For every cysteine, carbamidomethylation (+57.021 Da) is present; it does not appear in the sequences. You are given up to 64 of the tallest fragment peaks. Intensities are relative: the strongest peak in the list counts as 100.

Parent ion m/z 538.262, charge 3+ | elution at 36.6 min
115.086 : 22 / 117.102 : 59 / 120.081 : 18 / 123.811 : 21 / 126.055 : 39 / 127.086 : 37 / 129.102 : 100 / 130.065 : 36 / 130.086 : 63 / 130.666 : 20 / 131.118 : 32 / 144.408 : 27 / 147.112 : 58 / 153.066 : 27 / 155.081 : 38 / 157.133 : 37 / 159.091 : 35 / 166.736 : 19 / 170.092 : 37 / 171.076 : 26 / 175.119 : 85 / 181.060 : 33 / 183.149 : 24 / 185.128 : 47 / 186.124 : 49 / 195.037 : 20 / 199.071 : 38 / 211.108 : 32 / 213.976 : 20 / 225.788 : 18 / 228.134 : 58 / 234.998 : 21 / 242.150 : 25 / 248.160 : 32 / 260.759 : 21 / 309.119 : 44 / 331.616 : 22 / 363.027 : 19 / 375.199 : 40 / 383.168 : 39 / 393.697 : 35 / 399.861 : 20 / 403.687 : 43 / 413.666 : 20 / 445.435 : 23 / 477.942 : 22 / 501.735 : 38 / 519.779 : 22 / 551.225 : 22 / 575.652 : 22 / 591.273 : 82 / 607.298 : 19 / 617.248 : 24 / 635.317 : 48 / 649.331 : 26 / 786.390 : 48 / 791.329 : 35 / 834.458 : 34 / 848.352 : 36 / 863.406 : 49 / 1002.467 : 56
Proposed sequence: QSQGPLSEHTNWTK [90%]
Elemental formula: C69H105N21O24; Calculated monoisotopic mass: 1611.7641 Da; Explained intensity: 28%; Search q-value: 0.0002; Protein: Starch-binding domain-containing protein 1 (stbd1, A0A671W389); Order taken from the database: Q1-Q3, G4-L6, S7-E8, T10-W12
Assigned peaks: y1-H2O = 129.102, y1-NH3 = 130.086, y1 = 147.112, y8 = 1002.467, y11 2+ = 635.317, y6 = 786.390, b4-H2O = 383.168, b2-NH3 = 199.071, y8 2+ = 501.735, imm(W) = 159.091, y6 2+ = 393.697, y2 = 248.160, y5 = 649.331

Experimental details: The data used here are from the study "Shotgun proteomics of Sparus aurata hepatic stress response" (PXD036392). The sample was prepared from Sparus aurata. Proteins were digested with trypsin. Acquired on Q Exactive.